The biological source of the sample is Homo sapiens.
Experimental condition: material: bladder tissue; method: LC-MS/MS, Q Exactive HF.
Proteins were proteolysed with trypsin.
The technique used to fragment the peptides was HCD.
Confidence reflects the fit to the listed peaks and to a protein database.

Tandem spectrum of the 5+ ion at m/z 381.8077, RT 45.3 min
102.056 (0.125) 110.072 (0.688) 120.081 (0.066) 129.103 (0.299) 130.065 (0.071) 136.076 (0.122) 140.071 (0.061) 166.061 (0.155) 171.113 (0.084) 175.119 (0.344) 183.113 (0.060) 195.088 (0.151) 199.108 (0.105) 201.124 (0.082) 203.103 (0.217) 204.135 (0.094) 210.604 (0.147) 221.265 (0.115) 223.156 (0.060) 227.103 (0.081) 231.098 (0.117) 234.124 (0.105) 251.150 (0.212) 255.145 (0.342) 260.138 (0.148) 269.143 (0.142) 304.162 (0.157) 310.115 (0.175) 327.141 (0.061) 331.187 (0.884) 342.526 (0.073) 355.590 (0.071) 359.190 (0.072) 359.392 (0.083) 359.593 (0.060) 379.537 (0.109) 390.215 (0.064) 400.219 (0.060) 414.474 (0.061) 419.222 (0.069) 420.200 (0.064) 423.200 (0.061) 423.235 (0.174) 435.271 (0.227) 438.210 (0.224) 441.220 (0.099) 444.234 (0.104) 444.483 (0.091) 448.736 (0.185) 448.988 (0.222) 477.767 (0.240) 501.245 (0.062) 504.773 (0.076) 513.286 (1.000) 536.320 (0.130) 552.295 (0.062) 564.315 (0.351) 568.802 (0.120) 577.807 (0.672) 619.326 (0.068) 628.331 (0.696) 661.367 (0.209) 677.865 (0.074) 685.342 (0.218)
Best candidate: IHGDKVTEALRPFHER (confidence 99%)
PTMs: none; Formula: C84H133N27O24; Precursor error: +0.2 ppm; Intensity explained: 56%; Bonds covered: 12 of 15; From protein: Dedicator of cytokinesis protein 1 (DOCK1, Q14185); Measured neutral mass: 1904.002 Da
Explained peaks: immonium E 102.06; immonium H 110.07; immonium F 120.08; y1+ 175.12; int(VT-H2O) 183.11; int(HG) 195.09; int(VT) 201.12; int(TE-CO) 203.10; a2+ 223.16; int(TE) 231.10; b2+ 251.15; y2+ 304.16; int(HGD) 310.12; y8+++ 342.53; y15^5 359.19; y15^5 13C 359.39; y15^5 13C2 359.59; int(GDKV) 400.22; y10+++ 419.22; b4+ 423.20; int(HGDK) 438.21; y3+ 441.22; y7++ 477.77; y8-NH3++ 504.77; y8++ 513.29; y14+++ 552.30; y9-H2O++ 568.80; y9++ 577.81; y10-H2O++ 619.33; y10++ 628.33; y11++ 677.87; y5+ 685.34